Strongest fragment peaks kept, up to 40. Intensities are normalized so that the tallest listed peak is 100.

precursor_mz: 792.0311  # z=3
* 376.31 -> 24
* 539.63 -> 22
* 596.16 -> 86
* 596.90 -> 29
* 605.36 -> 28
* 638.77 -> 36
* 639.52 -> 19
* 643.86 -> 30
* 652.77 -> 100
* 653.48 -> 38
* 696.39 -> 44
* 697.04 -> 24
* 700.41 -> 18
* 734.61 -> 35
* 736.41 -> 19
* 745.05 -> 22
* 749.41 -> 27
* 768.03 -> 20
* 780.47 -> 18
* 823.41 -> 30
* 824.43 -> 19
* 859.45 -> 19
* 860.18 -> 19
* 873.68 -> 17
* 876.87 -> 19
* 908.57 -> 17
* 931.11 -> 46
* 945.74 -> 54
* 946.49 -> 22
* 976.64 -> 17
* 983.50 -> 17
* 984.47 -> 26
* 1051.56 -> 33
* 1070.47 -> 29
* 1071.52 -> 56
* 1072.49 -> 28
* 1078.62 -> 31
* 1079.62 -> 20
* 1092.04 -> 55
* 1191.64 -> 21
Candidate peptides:
#1 (+229.16)-MTVDESGQ(+0.98)LISC(+57.02)SMDDTVR (0.80)
Annotated peaks:
652.77	b10++
596.16	b9++
696.39	b11++
1078.62	b8
643.86	b10-H2O++
823.41	y7
1070.47	y9
605.36	y5
1191.64	b9
1079.62	b8 isotope
736.41	y6
824.43	y7 isotope
983.50	y8

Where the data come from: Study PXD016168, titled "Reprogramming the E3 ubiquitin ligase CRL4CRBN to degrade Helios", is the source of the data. The sample was obtained from Homo sapiens. Experimental condition: run type: fraction series; strain: Jurkat; material: cells; health: T-cell acute lymphoblastic leukemia cell line; time: 4 hours; tmt channels: vehicle (DMSO) x3, ALV1 1 µM, ALV2 1 µM; fraction: 13. Protease used: trypsin. The spectra come from Orbitrap Fusion Lumos, and fragmentation was by CID. Fragment masses are of low resolution, good to about 0.5 m/z.